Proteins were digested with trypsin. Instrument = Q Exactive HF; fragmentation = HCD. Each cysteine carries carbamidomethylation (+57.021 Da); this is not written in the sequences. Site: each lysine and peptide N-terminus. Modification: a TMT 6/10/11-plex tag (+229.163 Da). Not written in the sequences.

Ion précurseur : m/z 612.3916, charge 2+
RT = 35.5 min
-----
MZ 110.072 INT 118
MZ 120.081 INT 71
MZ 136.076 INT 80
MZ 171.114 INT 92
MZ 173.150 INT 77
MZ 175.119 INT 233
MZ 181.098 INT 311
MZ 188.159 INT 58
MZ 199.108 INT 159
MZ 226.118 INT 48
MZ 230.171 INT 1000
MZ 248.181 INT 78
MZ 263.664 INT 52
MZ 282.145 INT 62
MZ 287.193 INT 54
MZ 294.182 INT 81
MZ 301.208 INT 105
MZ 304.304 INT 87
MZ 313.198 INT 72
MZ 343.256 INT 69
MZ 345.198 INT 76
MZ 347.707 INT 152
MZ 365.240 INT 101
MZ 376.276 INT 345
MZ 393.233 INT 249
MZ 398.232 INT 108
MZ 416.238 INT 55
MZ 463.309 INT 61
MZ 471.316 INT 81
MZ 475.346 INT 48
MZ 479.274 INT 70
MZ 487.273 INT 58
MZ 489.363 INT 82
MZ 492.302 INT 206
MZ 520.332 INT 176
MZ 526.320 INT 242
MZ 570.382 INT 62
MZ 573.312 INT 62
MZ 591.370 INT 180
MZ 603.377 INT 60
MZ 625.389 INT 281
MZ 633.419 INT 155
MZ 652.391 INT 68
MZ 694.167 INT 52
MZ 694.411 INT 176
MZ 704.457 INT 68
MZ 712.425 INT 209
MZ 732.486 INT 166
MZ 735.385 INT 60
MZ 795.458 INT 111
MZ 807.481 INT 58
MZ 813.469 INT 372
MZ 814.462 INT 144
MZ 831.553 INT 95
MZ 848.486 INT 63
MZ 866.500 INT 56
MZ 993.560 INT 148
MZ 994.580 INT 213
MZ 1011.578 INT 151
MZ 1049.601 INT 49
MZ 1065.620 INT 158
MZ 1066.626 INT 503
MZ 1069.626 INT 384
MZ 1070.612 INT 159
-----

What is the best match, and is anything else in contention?
YVVLGSK
Confidence: 99%

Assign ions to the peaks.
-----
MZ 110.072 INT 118 [unassigned]
MZ 120.081 INT 71 [unassigned]
MZ 136.076 INT 80 [immonium Y]
MZ 171.114 INT 92 [unassigned]
MZ 173.150 INT 77 [unassigned]
MZ 175.119 INT 233 [unassigned]
MZ 181.098 INT 311 [unassigned]
MZ 188.159 INT 58 [unassigned]
MZ 199.108 INT 159 [unassigned]
MZ 226.118 INT 48 [unassigned]
MZ 230.171 INT 1000 [intact tag]
MZ 248.181 INT 78 [unassigned]
MZ 263.664 INT 52 [unassigned]
MZ 282.145 INT 62 [unassigned]
MZ 287.193 INT 54 [unassigned]
MZ 294.182 INT 81 [unassigned]
MZ 301.208 INT 105 [unassigned]
MZ 304.304 INT 87 [unassigned]
MZ 313.198 INT 72 [unassigned]
MZ 343.256 INT 69 [unassigned]
MZ 345.198 INT 76 [unassigned]
MZ 347.707 INT 152 [unassigned]
MZ 365.240 INT 101 [a1]
MZ 376.276 INT 345 [y1]
MZ 393.233 INT 249 [b1]
MZ 398.232 INT 108 [unassigned]
MZ 416.238 INT 55 [unassigned]
MZ 463.309 INT 61 [y2]
MZ 471.316 INT 81 [unassigned]
MZ 475.346 INT 48 [unassigned]
MZ 479.274 INT 70 [unassigned]
MZ 487.273 INT 58 [unassigned]
MZ 489.363 INT 82 [unassigned]
MZ 492.302 INT 206 [b2]
MZ 520.332 INT 176 [y3]
MZ 526.320 INT 242 [unassigned]
MZ 570.382 INT 62 [unassigned]
MZ 573.312 INT 62 [unassigned]
MZ 591.370 INT 180 [b3]
MZ 603.377 INT 60 [unassigned]
MZ 625.389 INT 281 [unassigned]
MZ 633.419 INT 155 [y4]
MZ 652.391 INT 68 [unassigned]
MZ 694.167 INT 52 [unassigned]
MZ 694.411 INT 176 [unassigned]
MZ 704.457 INT 68 [b4]
MZ 712.425 INT 209 [unassigned]
MZ 732.486 INT 166 [y5]
MZ 735.385 INT 60 [unassigned]
MZ 795.458 INT 111 [unassigned]
MZ 807.481 INT 58 [unassigned]
MZ 813.469 INT 372 [unassigned]
MZ 814.462 INT 144 [unassigned]
MZ 831.553 INT 95 [y6]
MZ 848.486 INT 63 [unassigned]
MZ 866.500 INT 56 [unassigned]
MZ 993.560 INT 148 [unassigned]
MZ 994.580 INT 213 [unassigned]
MZ 1011.578 INT 151 [unassigned]
MZ 1049.601 INT 49 [unassigned]
MZ 1065.620 INT 158 [unassigned]
MZ 1066.626 INT 503 [unassigned]
MZ 1069.626 INT 384 [unassigned]
MZ 1070.612 INT 159 [unassigned]
-----

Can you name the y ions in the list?
y1, y2, y3, y4, y5 and y6.

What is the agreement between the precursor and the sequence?
Theoretical m/z = 612.3918, thus error = -0.4 ppm.